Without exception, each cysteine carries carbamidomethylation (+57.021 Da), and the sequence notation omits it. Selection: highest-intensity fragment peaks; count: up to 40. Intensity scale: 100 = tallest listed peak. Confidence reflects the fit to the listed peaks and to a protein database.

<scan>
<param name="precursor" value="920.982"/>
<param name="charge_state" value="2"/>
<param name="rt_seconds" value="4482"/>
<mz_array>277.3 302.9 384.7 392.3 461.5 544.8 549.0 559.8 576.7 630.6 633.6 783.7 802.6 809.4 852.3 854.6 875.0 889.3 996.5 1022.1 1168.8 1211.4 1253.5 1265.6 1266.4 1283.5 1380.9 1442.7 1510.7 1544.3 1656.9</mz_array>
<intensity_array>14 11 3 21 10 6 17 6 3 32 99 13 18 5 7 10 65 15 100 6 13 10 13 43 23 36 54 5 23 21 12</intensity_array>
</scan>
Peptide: ALIYDPFM[Oxidation]PFALDIAK
Confidence in the match: confident
Mods: oxidation on M8
Neutral mass: 1839.949 Da
Explained peaks: y5 = 559.8, y6 = 630.6, y8 = 875.0, y10 = 1168.8, y11 = 1265.6, y11²⁺ = 633.6, y12 = 1380.9, y14 = 1656.9, b4 = 461.5, b10 = 1211.4, b13 = 1510.7, b7-H2O = 802.6, y11 M+1 = 1266.4

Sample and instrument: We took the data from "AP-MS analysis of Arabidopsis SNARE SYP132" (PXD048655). Organism of origin: Arabidopsis thaliana. Recorded for this sample: material: plasma membrane fraction, GFP-trap co-immunoprecipitate. Proteins were digested with trypsin. Precursors were fragmented using CID; instrument: LTQ Orbitrap Elite. Low-resolution MS/MS; allow 0.5 m/z on fragment masses.